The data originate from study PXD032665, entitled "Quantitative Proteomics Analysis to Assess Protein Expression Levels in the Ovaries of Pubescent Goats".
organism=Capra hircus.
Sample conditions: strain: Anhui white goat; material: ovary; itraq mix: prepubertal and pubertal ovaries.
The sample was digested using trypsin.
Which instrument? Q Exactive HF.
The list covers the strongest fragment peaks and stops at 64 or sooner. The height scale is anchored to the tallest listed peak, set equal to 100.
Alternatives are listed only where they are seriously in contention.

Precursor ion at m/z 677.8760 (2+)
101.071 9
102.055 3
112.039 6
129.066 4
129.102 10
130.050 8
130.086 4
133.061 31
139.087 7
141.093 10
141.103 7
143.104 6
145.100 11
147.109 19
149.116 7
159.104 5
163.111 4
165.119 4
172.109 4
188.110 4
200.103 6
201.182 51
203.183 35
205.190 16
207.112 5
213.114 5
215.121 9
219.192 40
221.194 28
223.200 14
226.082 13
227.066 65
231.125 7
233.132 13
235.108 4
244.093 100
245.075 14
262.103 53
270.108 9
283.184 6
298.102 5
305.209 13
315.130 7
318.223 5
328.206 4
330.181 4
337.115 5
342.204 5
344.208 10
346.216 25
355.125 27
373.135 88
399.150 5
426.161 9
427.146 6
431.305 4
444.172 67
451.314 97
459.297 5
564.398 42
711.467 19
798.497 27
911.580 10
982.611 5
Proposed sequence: [+42.0106]-SDQALSFLK[+304.2054], confident
Calculated monoisotopic mass: 1353.7447 Da | Intensity explained: 55% | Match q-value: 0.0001 | Protein: ADP/ATP translocase (SLC25A4, A0A452G8Y9) | Taxon: Capra hircus | Measured neutral mass: 1353.737 Da | Order taken from the database: none
Peaks accounted for: 451.314 [y1] | 564.398 [y2] | 711.467 [y3] | 798.497 [y4] | 911.580 [y5] | 982.611 [y6] | 130.050 [b1] | 245.075 [b2] | 373.135 [b3] | 444.172 [b4] | 227.066 [b2-H2O] | 355.125 [b3-H2O] | 426.161 [b4-H2O] | 427.146 [b4-NH3] | 102.055 [a1] | 200.103 [QA internal] | 207.112 [SF-CO internal] | 235.108 [SF internal] | 244.093 [DQ internal] | 315.130 [DQA internal] | 101.071 [imm. Q] | 305.209 [cleaved tag]